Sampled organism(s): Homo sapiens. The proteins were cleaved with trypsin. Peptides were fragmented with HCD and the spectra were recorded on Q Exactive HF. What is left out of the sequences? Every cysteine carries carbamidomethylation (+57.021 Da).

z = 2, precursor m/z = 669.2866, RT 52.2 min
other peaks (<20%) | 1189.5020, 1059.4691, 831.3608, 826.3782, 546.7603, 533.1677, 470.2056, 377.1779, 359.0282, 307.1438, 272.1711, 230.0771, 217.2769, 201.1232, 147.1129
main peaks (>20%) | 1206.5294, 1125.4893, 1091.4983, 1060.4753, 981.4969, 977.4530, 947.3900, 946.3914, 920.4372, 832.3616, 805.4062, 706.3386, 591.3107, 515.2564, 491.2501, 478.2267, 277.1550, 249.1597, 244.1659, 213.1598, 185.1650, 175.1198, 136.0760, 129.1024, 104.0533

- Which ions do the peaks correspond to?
  175.1198,y(1) +R
377.1779,y(3) +SD
478.2267,y(4) +T
591.3107,y(5) +L
706.3386,y(6) +D
805.4062,y(7) +V
920.4372,y(8) +D
977.4530,y(9) +G
1091.4983,y(10) +N
1206.5294,y(11) +N[Deamidated]
533.1677,b(5)
1189.5020,y(11)-NH3
230.0771,internal N[Deamidated]N
104.0533,Imm-M

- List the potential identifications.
  MN[Deamidated]NGDVDLTSDR (confidence 95%); MNN[Deamidated]GDVDLTSDR (confidence 5%)
Positional isomers that this scan does not fully resolve.

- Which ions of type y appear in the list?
  y1, y3, y4, y5, y6, y7, y8, y9, y10 and y11.

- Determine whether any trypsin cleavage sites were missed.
  It has none.

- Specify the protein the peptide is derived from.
  Contactin-1 (CNTN1, Q12860), residues 79 to 90.